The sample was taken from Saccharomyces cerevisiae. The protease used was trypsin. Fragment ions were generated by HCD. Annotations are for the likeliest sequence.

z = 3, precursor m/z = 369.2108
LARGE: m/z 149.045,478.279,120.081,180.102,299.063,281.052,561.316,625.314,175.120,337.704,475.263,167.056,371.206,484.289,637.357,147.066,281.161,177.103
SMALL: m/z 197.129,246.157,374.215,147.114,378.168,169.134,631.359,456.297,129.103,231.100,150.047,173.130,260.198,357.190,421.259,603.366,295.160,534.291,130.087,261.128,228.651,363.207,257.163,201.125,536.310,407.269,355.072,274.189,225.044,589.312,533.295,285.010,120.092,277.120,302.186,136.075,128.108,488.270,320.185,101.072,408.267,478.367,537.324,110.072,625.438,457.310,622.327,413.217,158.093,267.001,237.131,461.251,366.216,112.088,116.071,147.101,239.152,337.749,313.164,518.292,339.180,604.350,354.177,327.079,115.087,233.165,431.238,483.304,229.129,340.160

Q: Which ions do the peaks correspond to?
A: 101.072 (imm Q); 112.088 (imm R-NH3); 120.081 (imm F); 158.093 (y1-NH3); 175.120 (y1); 177.103 (b3-H2O 2+); 229.129 (y2-NH3); 239.152 (b2-NH3); 246.157 (y2); 354.177 (b3-NH3); 357.190 (y3-NH3); 363.207 (prec-H2O 3+); 371.206 (b3); 374.215 (y3); 456.297 (a4); 475.263 (y4); 484.289 (b4); 603.366 (a5); 622.327 (y5); 631.359 (b5)

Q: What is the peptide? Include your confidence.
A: VRDLFTQAR
Confidence in the match: 99%

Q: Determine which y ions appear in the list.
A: y1, y2, y3, y4 and y5.

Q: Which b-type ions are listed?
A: b3, b4 and b5.

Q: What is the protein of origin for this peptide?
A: Mitochondrial inner membrane m-AAA protease component YTA10 (AFG3, P39925), residues 369 to 377.